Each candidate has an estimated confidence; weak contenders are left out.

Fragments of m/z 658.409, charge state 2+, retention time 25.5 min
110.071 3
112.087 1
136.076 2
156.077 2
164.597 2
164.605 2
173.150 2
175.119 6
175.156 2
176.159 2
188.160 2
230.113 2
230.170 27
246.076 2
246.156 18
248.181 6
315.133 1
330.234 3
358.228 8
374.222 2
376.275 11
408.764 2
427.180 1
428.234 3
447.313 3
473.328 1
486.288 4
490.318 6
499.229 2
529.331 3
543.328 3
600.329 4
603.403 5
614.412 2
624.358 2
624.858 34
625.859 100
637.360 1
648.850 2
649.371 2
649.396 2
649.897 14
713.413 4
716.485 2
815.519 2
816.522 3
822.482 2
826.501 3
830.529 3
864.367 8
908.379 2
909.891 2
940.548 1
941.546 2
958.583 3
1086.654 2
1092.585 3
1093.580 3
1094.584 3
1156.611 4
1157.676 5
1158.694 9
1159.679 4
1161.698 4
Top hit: (tmt)-QQNLLNK(tmt)
Confidence: 99%
PTMs: a TMT 6/10/11-plex tag on the N-terminus and a TMT 6/10/11-plex tag on K7; Backbone bonds with an ion: 6 of 6; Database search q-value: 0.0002
Peak identities:
376.275  y1
490.318  y2
603.403  y3
716.485  y4
830.529  y5
958.583  y6
358.228  b1
486.288  b2
600.329  b3
713.413  b4
826.501  b5
940.548  b6
330.234  a1
649.396  p-H2O 2+
649.897  p-NH3 2+
230.170  cleaved tag

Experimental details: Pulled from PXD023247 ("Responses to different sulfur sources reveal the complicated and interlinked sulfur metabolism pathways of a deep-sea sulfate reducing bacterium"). Species of origin: Oceanidesulfovibrio marinus. The sample: run type: fraction series; strain: CS1; material: cells. Protein cleavage by trypsin. Acquisition details: instrument Q Exactive Plus, fragmentation HCD.